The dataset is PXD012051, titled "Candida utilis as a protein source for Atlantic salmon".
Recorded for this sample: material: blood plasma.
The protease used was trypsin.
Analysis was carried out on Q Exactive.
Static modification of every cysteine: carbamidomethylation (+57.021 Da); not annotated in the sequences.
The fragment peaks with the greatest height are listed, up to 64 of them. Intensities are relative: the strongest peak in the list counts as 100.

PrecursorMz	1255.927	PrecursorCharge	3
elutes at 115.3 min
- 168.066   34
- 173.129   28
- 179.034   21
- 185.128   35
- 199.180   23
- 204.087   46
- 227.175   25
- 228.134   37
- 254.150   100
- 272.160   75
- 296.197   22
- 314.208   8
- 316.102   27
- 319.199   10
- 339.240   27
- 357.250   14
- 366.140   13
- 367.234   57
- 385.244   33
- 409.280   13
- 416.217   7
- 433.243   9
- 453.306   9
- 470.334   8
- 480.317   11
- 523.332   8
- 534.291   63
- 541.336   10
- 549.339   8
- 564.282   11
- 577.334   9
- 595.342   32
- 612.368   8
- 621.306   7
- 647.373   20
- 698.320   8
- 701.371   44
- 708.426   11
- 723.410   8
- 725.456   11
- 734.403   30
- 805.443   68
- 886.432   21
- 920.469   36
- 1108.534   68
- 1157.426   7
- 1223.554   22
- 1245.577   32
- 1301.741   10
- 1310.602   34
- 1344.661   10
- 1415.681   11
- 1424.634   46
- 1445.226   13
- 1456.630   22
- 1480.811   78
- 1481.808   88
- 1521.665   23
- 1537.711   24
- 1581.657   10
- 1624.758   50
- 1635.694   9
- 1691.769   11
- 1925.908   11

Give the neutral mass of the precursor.
3764.759 Da [(m/z − 1.00728) × 3].

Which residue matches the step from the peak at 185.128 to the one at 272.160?
For a gap of 87.032, the match is serine (S), with residue mass 87.032.

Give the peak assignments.
185.128 b2, 199.180 int(IL-CO), 227.175 int(IL), 228.134 int(LN), 254.150 b3-H2O, 272.160 b3, 296.197 int(SIL-H2O), 314.208 int(SIL), 319.199 y3, 357.250 a4, 367.234 b4-H2O, 385.244 b4, 416.217 y4-NH3, 433.243 y4, 480.317 b5-H2O, 534.291 y5, 595.342 b6-NH3, 612.368 b6, 647.373 y6, 708.426 b7-NH3, 725.456 b7, 734.403 y7, 805.443 y8, 920.469 y9, 1108.534 y11, 1223.554 y12, 1310.602 y13, 1424.634 y14, 1456.630 y28²⁺, 1537.711 y15, 1624.758 y16, 1925.908 y19

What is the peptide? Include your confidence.
LASILNLEAMCVEGSHDSTISLNSDGMDASITNTAK
Confidence: 0.99
Lower-ranked matches: none in contention

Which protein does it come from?
Apolipoprotein B-100 (LOC106571178, A0A1S3M854), residues 2859 to 2894.